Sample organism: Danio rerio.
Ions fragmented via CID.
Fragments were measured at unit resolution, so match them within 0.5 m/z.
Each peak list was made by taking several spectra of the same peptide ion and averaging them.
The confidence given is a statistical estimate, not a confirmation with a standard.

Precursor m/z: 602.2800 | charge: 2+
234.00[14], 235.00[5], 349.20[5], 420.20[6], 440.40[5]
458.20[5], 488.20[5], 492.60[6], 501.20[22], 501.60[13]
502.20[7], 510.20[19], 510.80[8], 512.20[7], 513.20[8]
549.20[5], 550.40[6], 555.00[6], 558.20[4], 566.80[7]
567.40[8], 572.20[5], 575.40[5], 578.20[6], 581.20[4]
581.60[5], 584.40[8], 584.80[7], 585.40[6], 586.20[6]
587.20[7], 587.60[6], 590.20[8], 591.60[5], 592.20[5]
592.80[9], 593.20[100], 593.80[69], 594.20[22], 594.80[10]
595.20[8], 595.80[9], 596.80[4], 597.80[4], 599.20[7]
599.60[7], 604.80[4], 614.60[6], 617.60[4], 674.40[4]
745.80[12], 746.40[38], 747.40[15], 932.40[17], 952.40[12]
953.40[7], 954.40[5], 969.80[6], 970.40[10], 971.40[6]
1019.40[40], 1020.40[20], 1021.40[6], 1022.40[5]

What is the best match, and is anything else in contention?
LASGEFSYDSK, 99%

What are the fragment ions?
234.00: y2
349.20: y3
458.20: b5
501.20: y9-H2O^2
510.20: y9^2
512.20: y4
581.20: y5-H2O
587.20: b6-H2O
593.20: p-H2O^2
599.20: y5
674.40: b7-H2O
746.40: y6
747.40: y6 isotope
932.40: y8
952.40: b9-H2O
953.40: b9-H2O isotope
970.40: b9
971.40: b9 isotope
1019.40: y9
1020.40: y9 isotope

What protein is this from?
Ependymin (epd, P17561), residues 49 to 59.

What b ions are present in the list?
b5 and b9.

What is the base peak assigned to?
m/z: 593.20 | Ion: p-H2O^2 | Description: the whole peptide after loss of water